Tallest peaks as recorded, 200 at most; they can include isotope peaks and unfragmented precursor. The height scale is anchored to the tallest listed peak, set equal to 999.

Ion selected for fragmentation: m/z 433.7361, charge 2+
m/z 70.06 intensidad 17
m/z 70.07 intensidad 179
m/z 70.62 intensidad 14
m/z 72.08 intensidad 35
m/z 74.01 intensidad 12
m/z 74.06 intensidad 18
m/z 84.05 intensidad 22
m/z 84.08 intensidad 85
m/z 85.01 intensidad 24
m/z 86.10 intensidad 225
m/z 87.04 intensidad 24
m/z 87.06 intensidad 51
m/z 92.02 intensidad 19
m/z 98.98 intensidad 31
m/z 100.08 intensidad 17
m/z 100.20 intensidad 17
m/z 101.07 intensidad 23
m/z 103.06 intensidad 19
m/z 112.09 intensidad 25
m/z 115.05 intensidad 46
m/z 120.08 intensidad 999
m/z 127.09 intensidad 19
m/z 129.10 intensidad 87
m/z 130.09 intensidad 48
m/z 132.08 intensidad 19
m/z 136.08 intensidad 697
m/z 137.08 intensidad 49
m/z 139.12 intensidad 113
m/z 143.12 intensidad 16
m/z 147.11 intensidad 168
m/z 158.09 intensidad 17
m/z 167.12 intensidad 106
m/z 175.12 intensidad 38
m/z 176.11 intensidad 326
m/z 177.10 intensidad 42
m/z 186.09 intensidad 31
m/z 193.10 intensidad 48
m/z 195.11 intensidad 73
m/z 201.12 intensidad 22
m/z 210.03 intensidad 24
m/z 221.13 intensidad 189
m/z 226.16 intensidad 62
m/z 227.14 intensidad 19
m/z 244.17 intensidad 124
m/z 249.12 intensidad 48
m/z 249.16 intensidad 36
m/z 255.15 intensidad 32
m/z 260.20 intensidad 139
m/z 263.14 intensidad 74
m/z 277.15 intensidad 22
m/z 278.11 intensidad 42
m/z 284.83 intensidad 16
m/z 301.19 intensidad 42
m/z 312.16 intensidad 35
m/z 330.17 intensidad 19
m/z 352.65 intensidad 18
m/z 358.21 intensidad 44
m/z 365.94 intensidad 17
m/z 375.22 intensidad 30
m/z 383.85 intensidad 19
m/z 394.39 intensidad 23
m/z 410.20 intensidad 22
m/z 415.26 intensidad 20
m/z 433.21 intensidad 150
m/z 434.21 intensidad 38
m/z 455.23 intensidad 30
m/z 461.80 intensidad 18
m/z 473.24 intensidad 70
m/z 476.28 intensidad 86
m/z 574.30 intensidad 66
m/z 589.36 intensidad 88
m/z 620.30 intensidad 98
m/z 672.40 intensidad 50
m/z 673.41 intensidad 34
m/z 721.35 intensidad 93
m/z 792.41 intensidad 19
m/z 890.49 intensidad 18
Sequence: GGYLTDIK
Match probability: 0.99
Next best: none in contention
Modifications: none
Error: +3.6 ppm
Share of listed intensity explained: 33%
Bonds covered: 6 of 7
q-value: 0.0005
Order taken from the database: none
Assigned peaks: 147.11 is y(1); 260.20 is y(2); 375.22 is y(3); 476.28 is y(4); 589.36 is y(5); 115.05 is b(2); 278.11 is b(3); 129.10 is y(1)-H2O; 130.09 is y(1)-NH3; 792.41 is y(7)-NH3; 87.06 is a(2); 312.16 is internal LTD-H2O; 330.17 is internal LTD; 74.06 is T immonium; 84.08 is K-NH3 immonium; 86.10 is L/I immonium; 136.08 is Y immonium; 137.08 is Y immonium isotope

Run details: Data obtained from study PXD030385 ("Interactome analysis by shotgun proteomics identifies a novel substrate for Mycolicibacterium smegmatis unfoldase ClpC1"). Sample from Mycolicibacterium smegmatis MC2 155. Recorded for this sample: strain: MC2155; treatment: anti-FLAG co-immunoprecipitation. Protein cleavage by trypsin. Spectrometer: Q Exactive.